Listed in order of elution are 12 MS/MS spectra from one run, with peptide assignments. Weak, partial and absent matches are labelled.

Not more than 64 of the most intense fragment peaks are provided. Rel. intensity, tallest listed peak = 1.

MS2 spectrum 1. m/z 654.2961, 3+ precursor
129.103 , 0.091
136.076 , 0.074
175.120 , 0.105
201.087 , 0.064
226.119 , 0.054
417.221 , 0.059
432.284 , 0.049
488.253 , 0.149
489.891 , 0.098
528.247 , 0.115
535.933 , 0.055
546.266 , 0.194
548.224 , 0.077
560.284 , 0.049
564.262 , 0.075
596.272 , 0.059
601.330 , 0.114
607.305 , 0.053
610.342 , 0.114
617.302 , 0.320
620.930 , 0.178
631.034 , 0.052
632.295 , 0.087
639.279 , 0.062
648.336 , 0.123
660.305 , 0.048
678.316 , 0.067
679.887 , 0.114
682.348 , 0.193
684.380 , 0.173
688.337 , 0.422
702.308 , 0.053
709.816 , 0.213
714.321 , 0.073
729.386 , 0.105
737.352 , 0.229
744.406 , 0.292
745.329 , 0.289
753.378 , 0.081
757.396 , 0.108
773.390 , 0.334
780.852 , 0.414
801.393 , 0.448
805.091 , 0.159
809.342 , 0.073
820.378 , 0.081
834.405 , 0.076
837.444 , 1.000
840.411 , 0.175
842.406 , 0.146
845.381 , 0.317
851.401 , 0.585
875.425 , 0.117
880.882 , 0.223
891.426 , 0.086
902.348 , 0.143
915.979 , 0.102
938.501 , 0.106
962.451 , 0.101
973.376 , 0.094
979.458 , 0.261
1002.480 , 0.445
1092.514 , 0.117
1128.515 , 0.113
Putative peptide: EEDREGGEAEEQLSPER via the M+1 peak (80%); none of these (20%)
Ion assignments:
y1	175.120
y4	488.253
y5	601.330
y6	729.386
y7-18	840.411
y15^2+	851.401
b8	902.348
b9	973.376

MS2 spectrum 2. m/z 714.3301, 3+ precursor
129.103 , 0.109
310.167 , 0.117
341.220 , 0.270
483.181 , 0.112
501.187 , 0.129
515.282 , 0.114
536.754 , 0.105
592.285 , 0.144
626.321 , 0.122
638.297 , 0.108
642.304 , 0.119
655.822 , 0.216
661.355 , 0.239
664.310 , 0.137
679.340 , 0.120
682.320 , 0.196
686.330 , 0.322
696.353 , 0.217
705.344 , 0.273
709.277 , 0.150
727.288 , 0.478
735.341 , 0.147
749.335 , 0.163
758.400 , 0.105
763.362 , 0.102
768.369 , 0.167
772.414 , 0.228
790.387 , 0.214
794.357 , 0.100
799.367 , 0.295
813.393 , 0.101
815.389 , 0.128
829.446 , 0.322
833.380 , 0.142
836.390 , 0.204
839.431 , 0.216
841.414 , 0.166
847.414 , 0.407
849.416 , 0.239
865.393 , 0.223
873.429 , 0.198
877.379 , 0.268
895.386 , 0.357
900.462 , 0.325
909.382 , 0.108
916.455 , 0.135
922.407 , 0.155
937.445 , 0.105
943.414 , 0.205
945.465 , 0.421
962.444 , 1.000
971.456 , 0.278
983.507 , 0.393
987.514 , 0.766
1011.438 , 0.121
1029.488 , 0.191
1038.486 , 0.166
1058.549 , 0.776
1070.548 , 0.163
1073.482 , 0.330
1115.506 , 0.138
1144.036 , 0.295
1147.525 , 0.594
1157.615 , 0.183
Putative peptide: QNEEPEPAVGQN[Deamidated]GESEQLGK (90%)
Mods: deamidation on N12
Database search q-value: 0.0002
Ion assignments:
y1-18	129.103
b4-18	483.181
b4	501.187
y10-18^2+	536.754
y6	661.355
b6-18	709.277
b6	727.288
y15-18^2+	763.362
y7	790.387
y8	847.414
b8-18	877.379
b8	895.386
y9	962.444
y10-17	1073.482
y11	1147.525

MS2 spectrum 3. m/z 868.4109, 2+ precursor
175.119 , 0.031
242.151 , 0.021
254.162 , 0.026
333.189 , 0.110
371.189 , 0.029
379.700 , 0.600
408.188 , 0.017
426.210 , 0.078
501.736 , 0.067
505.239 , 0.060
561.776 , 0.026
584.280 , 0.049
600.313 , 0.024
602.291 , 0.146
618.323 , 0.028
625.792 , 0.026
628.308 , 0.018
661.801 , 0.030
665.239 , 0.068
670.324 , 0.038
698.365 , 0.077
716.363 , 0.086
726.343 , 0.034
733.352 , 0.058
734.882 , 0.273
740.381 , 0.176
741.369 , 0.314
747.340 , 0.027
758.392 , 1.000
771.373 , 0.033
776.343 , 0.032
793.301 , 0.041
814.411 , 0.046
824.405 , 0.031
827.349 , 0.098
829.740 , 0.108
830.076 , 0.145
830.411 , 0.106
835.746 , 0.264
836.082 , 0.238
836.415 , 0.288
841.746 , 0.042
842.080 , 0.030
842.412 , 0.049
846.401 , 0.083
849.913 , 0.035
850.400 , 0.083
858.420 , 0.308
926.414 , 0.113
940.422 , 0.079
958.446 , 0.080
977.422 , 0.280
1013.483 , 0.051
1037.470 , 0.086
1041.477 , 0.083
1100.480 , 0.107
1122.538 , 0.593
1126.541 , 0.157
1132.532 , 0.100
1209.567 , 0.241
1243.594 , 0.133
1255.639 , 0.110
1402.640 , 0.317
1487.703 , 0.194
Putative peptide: ALGATGFDEDPRGDSAR via the M+1 peak (90%)
Mods: none
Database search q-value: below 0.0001
Ion assignments:
y1	175.119
b3	242.151
y3	333.189
int. DPRG	426.210
y9^2+	501.736
y5	505.239
int. PRGDSA	584.280
b7-18	600.313
b7	618.323
b8	733.352
y7-18	740.381
y7-17	741.369
y14^2+	747.340
y7	758.392
b10	977.422
b14	1402.640

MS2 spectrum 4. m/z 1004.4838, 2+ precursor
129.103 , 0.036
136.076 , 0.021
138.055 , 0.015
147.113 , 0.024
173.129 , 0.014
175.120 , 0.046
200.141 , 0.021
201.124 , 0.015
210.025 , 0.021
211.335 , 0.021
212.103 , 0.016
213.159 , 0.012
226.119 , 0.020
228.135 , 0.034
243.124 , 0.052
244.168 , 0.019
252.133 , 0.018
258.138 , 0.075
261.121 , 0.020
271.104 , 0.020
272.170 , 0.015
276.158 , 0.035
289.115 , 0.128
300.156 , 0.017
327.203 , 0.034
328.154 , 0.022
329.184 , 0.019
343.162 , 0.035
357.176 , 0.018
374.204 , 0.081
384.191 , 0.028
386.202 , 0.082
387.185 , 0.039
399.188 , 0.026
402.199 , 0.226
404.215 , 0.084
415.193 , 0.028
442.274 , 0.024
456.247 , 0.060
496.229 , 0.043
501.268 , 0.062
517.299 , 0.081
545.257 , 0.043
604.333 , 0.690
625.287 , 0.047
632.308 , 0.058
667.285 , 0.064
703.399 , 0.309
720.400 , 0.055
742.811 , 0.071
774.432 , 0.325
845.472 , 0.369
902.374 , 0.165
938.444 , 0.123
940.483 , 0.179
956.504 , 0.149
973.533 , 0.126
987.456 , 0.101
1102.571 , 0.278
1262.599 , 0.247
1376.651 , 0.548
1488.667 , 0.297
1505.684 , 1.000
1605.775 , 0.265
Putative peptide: SSNLVENC[Carbamidomethyl]EQAAVSLQEK via the M+2 peak (99%)
Mods: carbamidomethylation on C8
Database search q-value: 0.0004
Ion assignments:
y1-18	129.103
y1	147.113
int. SL-28	173.129
int. NL-28	200.141
int. SL	201.124
int. LV	213.159
int. NL	228.135
a3	261.121
b3-18	271.104
y2	276.158
b3	289.115
int. NLV	327.203
int. SLQ	329.184
int. VEN	343.162
a4	374.204
b4-18	384.191
y3-18	386.202
y3-17	387.185
b4	402.199
y3	404.215
int. NLVE	456.247
b5	501.268
y4	517.299
y5	604.333
y6	703.399
y7	774.432
y8	845.472
y9-17	956.504
y9	973.533
y10	1102.571
y11	1262.599
y12	1376.651
y13-17	1488.667
y13	1505.684

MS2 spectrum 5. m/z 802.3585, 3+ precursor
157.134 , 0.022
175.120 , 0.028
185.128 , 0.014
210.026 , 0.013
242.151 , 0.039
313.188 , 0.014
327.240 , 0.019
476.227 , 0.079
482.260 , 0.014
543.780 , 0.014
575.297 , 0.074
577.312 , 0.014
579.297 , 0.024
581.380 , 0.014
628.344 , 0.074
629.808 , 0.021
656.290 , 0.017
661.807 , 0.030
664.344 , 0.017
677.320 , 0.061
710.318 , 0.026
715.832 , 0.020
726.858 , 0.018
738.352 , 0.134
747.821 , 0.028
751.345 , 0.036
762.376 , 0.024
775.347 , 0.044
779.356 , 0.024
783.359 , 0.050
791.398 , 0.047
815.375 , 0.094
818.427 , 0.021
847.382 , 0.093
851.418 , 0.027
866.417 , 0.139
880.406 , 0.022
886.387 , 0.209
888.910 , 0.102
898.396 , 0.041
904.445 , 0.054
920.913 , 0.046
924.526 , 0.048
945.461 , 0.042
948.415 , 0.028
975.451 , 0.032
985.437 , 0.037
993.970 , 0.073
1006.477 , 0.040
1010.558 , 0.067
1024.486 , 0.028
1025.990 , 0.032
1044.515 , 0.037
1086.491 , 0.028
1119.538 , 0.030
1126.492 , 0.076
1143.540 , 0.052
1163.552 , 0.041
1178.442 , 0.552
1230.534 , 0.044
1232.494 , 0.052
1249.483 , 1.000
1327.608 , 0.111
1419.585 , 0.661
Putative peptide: DWKEESEATPSGTVFC[Carbamidomethyl]ADAFR via the M+2 peak (75%); none of these (25%)
Ion assignments:
y1	175.120
y5	579.297
y7	886.387
b17^2+	948.415
y8	985.437
y9	1086.491
y10-17	1126.492
y10	1143.540
y11	1230.534
y12	1327.608

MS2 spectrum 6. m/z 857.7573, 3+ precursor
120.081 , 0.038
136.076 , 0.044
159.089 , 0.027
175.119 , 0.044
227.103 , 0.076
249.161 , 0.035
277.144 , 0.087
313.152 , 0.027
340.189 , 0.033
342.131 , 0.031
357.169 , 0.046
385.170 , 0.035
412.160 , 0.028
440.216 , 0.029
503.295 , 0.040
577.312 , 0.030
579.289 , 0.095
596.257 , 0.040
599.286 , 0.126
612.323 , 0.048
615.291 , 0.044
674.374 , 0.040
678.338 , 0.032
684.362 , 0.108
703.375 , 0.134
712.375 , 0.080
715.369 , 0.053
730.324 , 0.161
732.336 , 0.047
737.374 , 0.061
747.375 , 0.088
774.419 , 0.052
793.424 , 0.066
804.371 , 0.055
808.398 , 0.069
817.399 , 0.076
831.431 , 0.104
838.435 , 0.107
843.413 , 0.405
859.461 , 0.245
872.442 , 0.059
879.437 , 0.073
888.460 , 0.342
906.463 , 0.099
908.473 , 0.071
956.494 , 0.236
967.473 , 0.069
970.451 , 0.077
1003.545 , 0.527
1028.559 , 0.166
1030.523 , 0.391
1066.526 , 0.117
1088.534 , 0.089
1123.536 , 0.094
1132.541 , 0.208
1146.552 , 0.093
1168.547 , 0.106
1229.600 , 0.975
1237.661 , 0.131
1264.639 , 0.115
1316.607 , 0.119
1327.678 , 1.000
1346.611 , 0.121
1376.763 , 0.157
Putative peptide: IPC[Carbamidomethyl]VELMLPEASPEDGGAEASALGR via the M+2 peak (99%)
Mods: carbamidomethylation on C3
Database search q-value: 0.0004
Ion assignments:
y1	175.119
int. LPE	340.189
int. PED	342.131
int. PEAS	385.170
y5	503.295
b5	599.286
y13^2+	615.291
y7	703.375
b6	712.375
int. PC[Carbamidomethyl]VELM	730.324
y8	774.419
y9	831.431
b7	843.413
y10	888.460
b8	956.494
y12	1132.541
y13	1229.600
y14	1316.607

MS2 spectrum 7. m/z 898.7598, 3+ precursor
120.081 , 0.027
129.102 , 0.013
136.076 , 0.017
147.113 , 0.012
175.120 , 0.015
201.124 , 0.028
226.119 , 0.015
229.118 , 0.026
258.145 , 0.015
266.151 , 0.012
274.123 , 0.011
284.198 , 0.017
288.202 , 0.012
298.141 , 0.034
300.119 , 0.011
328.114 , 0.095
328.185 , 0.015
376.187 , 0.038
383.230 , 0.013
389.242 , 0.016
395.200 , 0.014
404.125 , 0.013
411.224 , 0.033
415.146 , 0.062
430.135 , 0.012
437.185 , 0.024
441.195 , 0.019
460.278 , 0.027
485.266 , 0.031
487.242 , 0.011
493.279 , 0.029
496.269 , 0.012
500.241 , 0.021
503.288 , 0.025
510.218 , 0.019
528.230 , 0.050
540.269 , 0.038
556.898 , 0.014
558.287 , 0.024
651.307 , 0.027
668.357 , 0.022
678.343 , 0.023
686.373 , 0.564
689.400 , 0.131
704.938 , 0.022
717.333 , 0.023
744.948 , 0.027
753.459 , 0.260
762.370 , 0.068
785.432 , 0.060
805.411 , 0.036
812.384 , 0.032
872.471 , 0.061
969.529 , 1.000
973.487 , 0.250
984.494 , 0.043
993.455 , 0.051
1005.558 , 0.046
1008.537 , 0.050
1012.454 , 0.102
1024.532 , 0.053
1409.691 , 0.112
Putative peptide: DLFFGAC[Carbamidomethyl]DATVSPDDLPSVPEALEK via the M+1 peak (90%)
Mods: carbamidomethylation on C7
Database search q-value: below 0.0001
Ion assignments:
imm. F	120.081
y1-18	129.102
y1	147.113
a2	201.124
b2	229.118
y2-18	258.145
int. PEA	298.141
int. SPD	300.119
int. PDD	328.114
b3	376.187
y3	389.242
int. GAC[Carbamidomethyl]D	404.125
int. PEAL	411.224
int. SPDD	415.146
int. PDDL	441.195
y4	460.278
y9^2+	485.266
int. PEALE	540.269
b6	651.307
y6-18	668.357
y6	686.373
y7	785.432
y8	872.471
y9	969.529
y13	1409.691

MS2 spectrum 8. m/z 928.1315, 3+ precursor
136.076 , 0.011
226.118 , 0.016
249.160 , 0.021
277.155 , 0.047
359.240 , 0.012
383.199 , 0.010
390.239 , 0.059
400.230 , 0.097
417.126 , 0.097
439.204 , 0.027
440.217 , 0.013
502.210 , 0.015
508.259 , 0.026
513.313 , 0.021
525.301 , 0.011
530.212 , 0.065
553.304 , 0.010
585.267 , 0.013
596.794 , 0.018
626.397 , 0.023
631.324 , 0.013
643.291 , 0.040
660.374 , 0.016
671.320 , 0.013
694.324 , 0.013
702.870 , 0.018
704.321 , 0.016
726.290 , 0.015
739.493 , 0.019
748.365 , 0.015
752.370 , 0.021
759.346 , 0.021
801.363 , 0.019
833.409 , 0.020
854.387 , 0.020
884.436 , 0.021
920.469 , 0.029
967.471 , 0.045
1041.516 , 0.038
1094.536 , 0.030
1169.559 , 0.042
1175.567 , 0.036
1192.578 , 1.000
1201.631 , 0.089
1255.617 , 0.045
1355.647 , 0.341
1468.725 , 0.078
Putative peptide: C[Pyro-carbamidomethyl]IC[Carbamidomethyl]ILGSPIPNTSNASSC[Carbamidomethyl]QIIIPQR (40%); none of these (60%)
Ion assignments:
y3-17	383.199
y3	400.230
b3	417.126
y4	513.313
b4	530.212
y5	626.397
b5	643.291
y16-18^2+	884.436
b10	1094.536
y10	1201.631

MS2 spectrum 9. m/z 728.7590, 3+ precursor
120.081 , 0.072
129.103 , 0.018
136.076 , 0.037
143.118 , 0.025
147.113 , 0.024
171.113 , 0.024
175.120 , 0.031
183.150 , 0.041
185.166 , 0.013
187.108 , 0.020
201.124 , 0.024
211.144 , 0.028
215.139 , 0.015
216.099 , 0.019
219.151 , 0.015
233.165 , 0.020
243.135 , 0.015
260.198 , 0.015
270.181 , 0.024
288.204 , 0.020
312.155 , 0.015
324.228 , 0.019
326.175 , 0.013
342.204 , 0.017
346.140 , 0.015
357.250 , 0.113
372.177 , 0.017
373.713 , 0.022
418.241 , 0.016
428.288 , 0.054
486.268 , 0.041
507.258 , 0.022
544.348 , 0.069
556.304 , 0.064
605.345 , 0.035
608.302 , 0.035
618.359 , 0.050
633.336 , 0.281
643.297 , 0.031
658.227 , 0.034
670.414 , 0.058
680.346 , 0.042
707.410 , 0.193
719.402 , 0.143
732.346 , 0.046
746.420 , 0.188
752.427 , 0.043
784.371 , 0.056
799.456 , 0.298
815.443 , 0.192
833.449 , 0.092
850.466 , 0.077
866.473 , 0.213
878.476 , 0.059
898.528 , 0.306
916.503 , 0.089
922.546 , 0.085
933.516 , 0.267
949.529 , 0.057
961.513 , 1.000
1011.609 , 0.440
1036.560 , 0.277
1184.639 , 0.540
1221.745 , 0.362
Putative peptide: SREIFISQPILVELEAPIK via the M+2 peak (99%)
Mods: none
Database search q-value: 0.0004
Ion assignments:
imm. F	120.081
y1-18	129.103
y1	147.113
int. PI-28	183.150
int. IS	201.124
int. PI	211.144
int. EI-28	215.139
int. SQ	216.099
int. EI	243.135
y2	260.198
int. PIL	324.228
int. LVE	342.204
y3	357.250
int. ELE	372.177
b6^2+	373.713
y4	428.288
b4	486.268
a5	605.345
b5	633.336
y6	670.414
b6	746.420
y7	799.456
b7-18	815.443
b7	833.449
y8	898.528
a8	933.516
b8	961.513
y9	1011.609
y11	1221.745

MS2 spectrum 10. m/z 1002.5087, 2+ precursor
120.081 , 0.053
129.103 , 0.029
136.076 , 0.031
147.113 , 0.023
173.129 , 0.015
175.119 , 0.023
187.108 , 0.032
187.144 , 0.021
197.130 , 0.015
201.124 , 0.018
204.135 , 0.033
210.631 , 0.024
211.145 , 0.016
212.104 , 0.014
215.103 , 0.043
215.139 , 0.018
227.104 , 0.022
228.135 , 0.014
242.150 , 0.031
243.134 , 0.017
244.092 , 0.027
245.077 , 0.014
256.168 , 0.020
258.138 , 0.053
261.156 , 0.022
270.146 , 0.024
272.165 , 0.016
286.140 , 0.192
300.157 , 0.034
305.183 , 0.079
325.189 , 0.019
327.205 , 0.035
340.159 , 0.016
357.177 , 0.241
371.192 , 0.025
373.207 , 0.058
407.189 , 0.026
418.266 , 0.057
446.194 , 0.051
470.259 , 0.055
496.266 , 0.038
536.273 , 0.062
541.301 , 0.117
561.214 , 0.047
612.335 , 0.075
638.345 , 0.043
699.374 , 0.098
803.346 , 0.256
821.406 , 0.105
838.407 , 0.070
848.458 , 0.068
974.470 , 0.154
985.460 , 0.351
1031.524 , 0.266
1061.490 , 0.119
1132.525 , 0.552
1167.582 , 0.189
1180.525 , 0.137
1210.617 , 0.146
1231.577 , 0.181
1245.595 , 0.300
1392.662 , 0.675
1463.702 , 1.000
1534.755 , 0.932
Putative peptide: DVAALAAFLASDQAGYITGK, carrying a sodium ion in place of a proton (+21.982 Da) at an undetermined site (90%)
Ion assignments:
imm. F	120.081
y1-18	129.103
imm. Y	136.076
y1	147.113
a2	187.108
int. IT-28	187.144
int. IT-18	197.130
y2	204.135
b2	215.103
int. IT	215.139
int. VAA	242.150
int. AAL	256.168
b3	286.140
y3	305.183
int. AALA	327.205
b4	357.177
y4	418.266
b5	470.259
b6	541.301
b7	612.335
y6	638.345
y10	1061.490
y11	1132.525
b12	1167.582
y12	1245.595
y13	1392.662
y14	1463.702
y15	1534.755

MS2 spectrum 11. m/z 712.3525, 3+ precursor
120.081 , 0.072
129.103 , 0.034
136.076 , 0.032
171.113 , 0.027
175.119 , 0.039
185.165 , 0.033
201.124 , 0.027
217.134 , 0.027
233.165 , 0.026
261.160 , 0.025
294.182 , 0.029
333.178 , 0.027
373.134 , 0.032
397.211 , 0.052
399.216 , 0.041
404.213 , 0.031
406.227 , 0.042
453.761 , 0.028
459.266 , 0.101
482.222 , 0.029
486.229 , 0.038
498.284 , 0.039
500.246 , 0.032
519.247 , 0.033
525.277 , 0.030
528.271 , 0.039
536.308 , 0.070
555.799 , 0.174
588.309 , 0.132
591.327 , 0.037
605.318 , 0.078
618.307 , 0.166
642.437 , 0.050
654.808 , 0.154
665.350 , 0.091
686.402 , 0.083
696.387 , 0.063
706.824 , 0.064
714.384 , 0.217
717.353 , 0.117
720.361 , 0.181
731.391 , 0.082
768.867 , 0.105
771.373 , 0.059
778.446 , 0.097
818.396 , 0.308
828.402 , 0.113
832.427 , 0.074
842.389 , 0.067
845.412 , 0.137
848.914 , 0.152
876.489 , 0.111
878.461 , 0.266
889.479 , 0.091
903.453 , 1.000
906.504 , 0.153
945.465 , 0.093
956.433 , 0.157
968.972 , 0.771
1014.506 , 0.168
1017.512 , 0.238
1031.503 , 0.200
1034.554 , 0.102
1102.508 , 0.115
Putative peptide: TPMGIVLDALEQQEEGINR + a sodium ion in place of a proton (+21.982 Da) (site open) (90%)
Ion assignments:
a2	171.113
y1	175.119
y4	459.266
b5	500.246
y5	588.309
y11^2+	654.808
y6	717.353
y13^2+	768.867
y14^2+	818.396
y7	845.412
y16^2+	903.453
y8-17	956.433
y17^2+	968.972
y18^2+	1017.512

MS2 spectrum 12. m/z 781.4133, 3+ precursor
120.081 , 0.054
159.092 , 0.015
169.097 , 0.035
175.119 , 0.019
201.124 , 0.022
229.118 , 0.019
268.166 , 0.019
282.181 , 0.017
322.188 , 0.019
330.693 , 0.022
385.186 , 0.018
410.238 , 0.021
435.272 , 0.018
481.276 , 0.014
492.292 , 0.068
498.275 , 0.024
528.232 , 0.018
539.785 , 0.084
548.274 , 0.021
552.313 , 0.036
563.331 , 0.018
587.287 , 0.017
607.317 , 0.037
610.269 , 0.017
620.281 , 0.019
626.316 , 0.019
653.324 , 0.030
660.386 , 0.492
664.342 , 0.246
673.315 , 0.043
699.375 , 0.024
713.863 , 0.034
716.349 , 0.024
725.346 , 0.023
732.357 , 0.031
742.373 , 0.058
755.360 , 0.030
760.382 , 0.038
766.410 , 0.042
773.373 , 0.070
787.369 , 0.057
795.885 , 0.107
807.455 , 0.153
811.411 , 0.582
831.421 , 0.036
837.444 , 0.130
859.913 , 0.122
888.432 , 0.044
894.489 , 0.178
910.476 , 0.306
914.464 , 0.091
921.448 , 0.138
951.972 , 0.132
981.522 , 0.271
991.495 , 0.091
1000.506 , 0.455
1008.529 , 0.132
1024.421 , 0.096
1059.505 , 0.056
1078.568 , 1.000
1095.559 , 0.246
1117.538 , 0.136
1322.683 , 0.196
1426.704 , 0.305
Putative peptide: GALTNKSM[Oxidation]FGIKPGIFPGELAR with a sodium ion in place of a proton (+21.982 Da); the site is not settled (40%); none of these (60%)
Ion assignments:
imm. F	120.081
y1	175.119
int. PGI	268.166
y10^2+	539.785
y12^2+	660.386
y6	664.342
b15^2+	766.410
y7	811.411
y9	981.522
y18^2+	1000.506
y10	1078.568

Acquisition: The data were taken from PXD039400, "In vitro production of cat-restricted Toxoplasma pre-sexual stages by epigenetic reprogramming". The study's record names Homo sapiens and Toxoplasma gondii RH. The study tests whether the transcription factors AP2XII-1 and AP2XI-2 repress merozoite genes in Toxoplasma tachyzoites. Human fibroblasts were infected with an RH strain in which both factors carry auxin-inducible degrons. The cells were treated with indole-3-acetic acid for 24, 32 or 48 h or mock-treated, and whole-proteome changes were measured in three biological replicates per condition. Infected human fibroblasts were lysed in cell lysis buffer. Proteins were stacked on a NuPAGE gel and digested in-gel with trypsin. NanoLC-MS/MS used a 200 cm µPAC column, a 360-min gradient and a Q Exactive HF. Protein cleavage by trypsin. Tandem mass spectra were obtained on Q Exactive HF.